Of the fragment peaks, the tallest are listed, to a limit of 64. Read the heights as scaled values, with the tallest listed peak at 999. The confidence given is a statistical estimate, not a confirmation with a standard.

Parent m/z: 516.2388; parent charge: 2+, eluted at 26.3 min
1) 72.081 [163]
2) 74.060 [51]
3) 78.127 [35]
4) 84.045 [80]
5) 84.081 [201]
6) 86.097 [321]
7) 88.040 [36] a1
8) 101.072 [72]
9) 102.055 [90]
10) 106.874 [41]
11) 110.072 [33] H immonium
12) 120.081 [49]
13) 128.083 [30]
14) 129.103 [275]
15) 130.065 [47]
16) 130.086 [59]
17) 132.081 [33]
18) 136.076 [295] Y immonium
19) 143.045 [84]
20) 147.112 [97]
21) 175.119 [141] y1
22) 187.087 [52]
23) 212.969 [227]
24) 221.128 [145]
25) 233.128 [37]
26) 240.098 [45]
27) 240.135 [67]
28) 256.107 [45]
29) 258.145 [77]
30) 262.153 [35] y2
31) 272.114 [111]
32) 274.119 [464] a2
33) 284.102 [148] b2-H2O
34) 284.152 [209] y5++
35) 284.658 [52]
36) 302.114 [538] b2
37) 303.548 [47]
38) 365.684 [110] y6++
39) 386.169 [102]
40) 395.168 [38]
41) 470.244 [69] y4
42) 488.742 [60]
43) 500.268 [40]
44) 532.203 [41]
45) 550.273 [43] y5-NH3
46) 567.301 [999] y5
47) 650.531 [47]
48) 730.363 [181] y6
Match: DWYPAHSR
Reliability: confident
Also possible: none in contention
Mods: none
Elemental formula: C47H62N14O13
Calculated mass: 1030.4621 Da
Share of listed intensity explained: 53%
Bond coverage: 5 of 7
Protein: Heat shock protein beta-1 (HSPB1, Q3T149)
Residues: 21-28
Protein's organism: Bos taurus
Precursor neutral mass: 1030.463 Da

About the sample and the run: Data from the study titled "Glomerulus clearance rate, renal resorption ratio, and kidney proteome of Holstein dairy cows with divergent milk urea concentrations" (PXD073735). Species: Bos taurus. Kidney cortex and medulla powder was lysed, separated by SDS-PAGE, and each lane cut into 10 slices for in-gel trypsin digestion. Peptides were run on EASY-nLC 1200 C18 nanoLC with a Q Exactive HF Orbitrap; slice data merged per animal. Sample conditions: strain: German Holstein; material: kidney cortex and medulla; medium: total mixed ration, 15% crude protein. Digestion enzyme: trypsin. The instrument in this experiment was Q Exactive HF.